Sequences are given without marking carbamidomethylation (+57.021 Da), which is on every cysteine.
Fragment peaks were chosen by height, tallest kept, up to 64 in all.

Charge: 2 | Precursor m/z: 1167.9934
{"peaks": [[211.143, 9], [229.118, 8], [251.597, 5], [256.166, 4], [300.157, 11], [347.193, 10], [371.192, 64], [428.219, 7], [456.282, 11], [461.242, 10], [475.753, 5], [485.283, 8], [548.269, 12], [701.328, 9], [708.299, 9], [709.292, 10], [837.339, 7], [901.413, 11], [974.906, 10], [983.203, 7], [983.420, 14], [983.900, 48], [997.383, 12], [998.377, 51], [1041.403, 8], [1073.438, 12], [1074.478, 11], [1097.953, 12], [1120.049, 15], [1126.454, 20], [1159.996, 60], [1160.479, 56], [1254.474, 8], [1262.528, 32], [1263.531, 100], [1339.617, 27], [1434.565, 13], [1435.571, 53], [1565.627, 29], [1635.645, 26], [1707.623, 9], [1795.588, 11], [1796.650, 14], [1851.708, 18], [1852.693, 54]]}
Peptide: AALDLGCAEGDHKCECSNAEK
Assignment confidence: 99%
Calculated mass: 2333.9675 Da
Precursor mass error: +2.0 ppm
Matched intensity: 24%
Bond coverage: 12 of 20
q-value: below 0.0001
Organism: Sordaria macrospora
Precursor neutral mass: 2333.972 Da
Residues the ladder does not order: A1-L3, G6-C7, A8-E9, G10-D11, H12-K13, A19-K21
Fragment annotation:
y_3+	347.193
y_4+	461.242
y_5+	548.269
y_6+	708.299
y_7+	837.339
y_8+	997.383
y_10+	1262.528
y_12+	1434.565
y_16+	1851.708
b_3+	256.166
b_4+	371.192
b_7+	701.328
b_9+	901.413
internal-ALD	300.157

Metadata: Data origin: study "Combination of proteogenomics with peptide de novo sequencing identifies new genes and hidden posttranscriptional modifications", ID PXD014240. Species sampled: Sordaria macrospora. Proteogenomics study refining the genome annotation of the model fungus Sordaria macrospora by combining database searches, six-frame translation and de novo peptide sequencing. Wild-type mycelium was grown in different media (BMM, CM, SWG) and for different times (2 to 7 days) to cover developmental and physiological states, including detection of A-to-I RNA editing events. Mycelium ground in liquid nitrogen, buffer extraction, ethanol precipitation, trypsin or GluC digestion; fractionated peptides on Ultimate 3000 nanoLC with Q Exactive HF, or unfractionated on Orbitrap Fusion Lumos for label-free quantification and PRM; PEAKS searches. Sample details: strain: R19027 (wild type); genotype: wild type; genome: PRJNA391581; material: mycelium; time: 7 days; medium: BMM liquid medium; method: trypsin digestion, pH 8. The enzyme used for digestion was trypsin.